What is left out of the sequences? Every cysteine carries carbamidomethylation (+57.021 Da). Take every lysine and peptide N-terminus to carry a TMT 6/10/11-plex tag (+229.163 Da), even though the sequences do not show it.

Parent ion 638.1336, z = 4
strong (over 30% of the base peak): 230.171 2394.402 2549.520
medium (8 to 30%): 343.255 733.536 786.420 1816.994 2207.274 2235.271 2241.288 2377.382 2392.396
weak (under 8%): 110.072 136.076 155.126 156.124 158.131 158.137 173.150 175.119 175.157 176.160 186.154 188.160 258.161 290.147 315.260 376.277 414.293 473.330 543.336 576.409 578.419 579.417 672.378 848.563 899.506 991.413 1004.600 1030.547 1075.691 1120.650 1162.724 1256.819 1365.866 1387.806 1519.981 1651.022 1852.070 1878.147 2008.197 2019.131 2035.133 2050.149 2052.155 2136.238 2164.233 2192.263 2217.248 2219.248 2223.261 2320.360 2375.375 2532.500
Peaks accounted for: 230.171 = intact tag, 315.260 = a1, 343.255 = b1, 376.277 = y1, 414.293 = b2, 543.336 = b3, 672.378 = b4, 733.536 = y2, 786.420 = b5, 848.563 = y3, 899.506 = b6, 1030.547 = b7, 1075.691 = y5, 1162.724 = y6, 1387.806 = b8, 1519.981 = y7, 1651.022 = y8, 1816.994 = b12, 1878.147 = y10, 2136.238 = y12, 2207.274 = y13, 2549.520 = precursor
Top candidate: IAEENIMKSNIDKK (very high)
Modifications: only the fixed ones
Elemental formula: C101[13C]16H201N23[15N]4O32S
Calculated monoisotopic mass: 2548.5070 Da
Mass error: -0.7 ppm
Bond coverage: 12 of 13
Protein's organism: Homo sapiens
Measured neutral mass: 2548.505 Da
Residues whose order the peaks leave open: N10-I11

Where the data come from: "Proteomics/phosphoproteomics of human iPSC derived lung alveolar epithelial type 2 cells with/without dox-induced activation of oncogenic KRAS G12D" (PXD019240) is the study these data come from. Species sampled: Homo sapiens. Recorded for this sample: strain: iPSC line with NKX2-1 GFP and SFTPC tdTomato reporters; material: iPSC-derived alveolar epithelial type 2 cells; genotype: doxycycline-inducible KRAS G12D in AAVS1; extract: whole proteome; tmt mix: doxycycline vs vehicle. Digestion: trypsin. Recorded on Q Exactive HF-X. Charge deconvolution was applied to those fragments whose charge was readable.